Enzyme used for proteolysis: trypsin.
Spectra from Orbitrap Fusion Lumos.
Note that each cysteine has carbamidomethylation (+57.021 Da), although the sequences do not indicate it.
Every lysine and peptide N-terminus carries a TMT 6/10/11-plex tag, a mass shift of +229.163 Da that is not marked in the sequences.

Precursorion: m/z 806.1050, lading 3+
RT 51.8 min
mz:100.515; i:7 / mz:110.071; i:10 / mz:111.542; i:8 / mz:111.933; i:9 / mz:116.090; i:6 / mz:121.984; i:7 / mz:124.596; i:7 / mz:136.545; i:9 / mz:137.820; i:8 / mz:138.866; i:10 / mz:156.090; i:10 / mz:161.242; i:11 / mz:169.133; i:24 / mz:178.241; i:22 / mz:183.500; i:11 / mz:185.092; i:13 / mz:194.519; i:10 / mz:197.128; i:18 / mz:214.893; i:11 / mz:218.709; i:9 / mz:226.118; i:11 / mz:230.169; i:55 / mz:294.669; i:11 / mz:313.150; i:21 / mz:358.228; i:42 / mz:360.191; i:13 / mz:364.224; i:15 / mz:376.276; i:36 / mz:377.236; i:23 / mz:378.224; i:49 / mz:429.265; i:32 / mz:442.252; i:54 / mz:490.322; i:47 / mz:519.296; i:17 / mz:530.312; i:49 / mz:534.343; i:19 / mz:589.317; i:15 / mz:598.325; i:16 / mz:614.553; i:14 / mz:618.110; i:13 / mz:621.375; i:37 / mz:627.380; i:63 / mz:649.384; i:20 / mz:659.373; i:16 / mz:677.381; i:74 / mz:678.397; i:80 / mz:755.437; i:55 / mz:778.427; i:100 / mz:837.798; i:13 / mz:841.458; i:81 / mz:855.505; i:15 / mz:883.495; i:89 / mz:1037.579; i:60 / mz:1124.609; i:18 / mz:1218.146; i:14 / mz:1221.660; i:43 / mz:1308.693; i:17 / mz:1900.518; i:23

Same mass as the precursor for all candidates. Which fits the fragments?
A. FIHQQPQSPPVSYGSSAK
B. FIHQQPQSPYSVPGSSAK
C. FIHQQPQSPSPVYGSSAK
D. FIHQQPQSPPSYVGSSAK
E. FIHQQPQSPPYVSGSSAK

Choose C, FIHQQPQSPSPVYGSSAK. In terms of matched b and y ions, the counts are 16 for A, 15 for B, 18 for C, 15 for D and 15 for E.

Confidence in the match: 99%
Assignments: 883.50 = b(5), 841.46 = y(6), 678.40 = y(5), 627.38 = b(3), 1037.58 = y(8), 230.17 = tag ion, 755.44 = b(4), 442.25 = b(5)++, 378.22 = b(4)++, 490.32 = b(2), 1221.66 = y(10), 621.38 = y(4), 376.28 = y(1), 169.13 = internal PV-CO, 377.24 = b(1), 313.15 = internal PQS, 534.34 = y(3), 1124.61 = y(9), 197.13 = internal PV, 519.30 = y(8)++, 1308.69 = y(11), 598.33 = b(8)++, 855.51 = a(5), 589.32 = b(8)-H2O++, 360.19 = internal PVY, 185.09 = internal SP, 226.12 = internal QP, 110.07 = imm H